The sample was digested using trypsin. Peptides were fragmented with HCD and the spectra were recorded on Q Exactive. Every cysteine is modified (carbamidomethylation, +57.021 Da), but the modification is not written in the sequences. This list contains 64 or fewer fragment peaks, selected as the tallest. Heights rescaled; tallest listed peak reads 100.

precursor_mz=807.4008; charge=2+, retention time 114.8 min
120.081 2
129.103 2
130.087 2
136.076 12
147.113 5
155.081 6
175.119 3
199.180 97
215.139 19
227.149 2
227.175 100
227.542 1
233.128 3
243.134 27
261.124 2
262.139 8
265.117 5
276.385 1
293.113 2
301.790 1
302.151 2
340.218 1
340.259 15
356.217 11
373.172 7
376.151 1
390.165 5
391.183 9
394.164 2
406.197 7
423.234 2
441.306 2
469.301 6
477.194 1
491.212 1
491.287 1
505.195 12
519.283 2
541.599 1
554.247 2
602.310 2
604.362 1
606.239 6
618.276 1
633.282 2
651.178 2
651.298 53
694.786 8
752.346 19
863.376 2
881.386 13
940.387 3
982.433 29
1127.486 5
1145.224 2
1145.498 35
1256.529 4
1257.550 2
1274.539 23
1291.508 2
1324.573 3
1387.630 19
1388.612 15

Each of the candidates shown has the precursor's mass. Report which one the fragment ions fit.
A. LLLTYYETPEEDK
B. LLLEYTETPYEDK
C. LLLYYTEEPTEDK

B, that is, LLLEYTETPYEDK. The b and y ions that match come to 9 for A, 14 for B and 7 for C.

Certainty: 99%
Fragment ions: y1-H2O = 129.103 | y1-NH3 = 130.087 | Y immonium = 136.076 | y1 = 147.113 | a2 = 199.180 | int(LE-CO) = 215.139 | b2 = 227.175 | int(PY-CO) = 233.128 | int(LE) = 243.134 | int(PY) = 261.124 | y2 = 262.139 | int(YT) = 265.117 | int(EY) = 293.113 | b3 = 340.259 | int(LLE) = 356.217 | y3-H2O = 373.172 | int(PYE) = 390.165 | y3 = 391.183 | int(LEY) = 406.197 | a4 = 441.306 | b4 = 469.301 | int(ETPY) = 491.212 | int(PYED) = 505.195 | int(LLEY) = 519.283 | y4 = 554.247 | y5-H2O = 633.282 | y5 = 651.298 | y6 = 752.346 | y7-H2O = 863.376 | y7 = 881.386 | y8 = 982.433 | y9-H2O = 1127.486 | y9 = 1145.498 | y10-H2O = 1256.529 | y10 = 1274.539 | y11 = 1387.630